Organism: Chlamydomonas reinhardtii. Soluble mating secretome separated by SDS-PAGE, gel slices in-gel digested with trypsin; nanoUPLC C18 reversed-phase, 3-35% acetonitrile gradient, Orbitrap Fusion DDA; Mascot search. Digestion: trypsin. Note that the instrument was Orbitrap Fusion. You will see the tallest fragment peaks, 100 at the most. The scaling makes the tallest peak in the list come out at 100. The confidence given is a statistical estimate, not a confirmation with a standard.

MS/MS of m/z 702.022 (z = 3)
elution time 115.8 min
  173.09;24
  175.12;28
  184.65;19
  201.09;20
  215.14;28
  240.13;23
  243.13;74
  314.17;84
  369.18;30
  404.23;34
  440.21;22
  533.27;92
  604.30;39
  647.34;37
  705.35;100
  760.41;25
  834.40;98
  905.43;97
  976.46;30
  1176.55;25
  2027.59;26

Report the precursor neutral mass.
2103.044 Da, from (m/z − 1.00728) × 3.

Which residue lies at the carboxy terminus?
R, that is, arginine.

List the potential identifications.
#1 LEALGYLPAAEAAETAEAASR [99%]

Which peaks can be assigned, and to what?
mz,ion
173.09,TA internal
175.12,y1
201.09,EA internal
215.14,a2
240.13,PAA internal
243.13,b2
314.17,b3
369.18,PAAE internal
404.23,y4
440.21,PAAEA internal
533.27,y5
604.30,y6
647.34,b6
705.35,y7
760.41,b7
834.40,y8
905.43,y9
976.46,y10
1176.55,y12

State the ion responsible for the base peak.
It is y7 at m/z 705.35: the last 7 residues (TAEAASR), charge 1+.